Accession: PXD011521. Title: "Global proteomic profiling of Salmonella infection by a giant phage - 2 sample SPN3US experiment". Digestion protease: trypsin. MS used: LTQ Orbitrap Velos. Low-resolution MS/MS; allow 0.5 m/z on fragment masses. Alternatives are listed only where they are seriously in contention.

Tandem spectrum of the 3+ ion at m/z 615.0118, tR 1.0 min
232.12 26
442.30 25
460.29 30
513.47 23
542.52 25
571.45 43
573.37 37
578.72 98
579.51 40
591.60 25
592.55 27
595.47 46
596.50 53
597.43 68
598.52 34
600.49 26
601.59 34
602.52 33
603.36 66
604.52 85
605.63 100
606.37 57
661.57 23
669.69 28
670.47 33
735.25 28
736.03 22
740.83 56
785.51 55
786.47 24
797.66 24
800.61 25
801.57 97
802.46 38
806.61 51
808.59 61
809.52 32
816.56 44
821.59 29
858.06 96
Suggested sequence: KIDVDKLTQTQLIN[Deamidated]GR
Certainty: probable
Molecular formula: C79H139N23O27; Monoisotopic mass: 1842.0211 Da; Mass error: -4.1 ppm; Backbone bonds with an ion: 6 of 15; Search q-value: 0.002; Measured neutral mass: 1842.014 Da; Residues whose order the peaks leave open: D3-D5, K6-Q11, I13-N14, G15-R16
Annotation: 801.57 y14 2+ | 858.06 y15 2+ | 806.61 b14 2+ | 571.45 b5 | 573.37 y5 | 460.29 y4 | 232.12 y2 | 442.30 y4-H2O | 797.66 b14-H2O 2+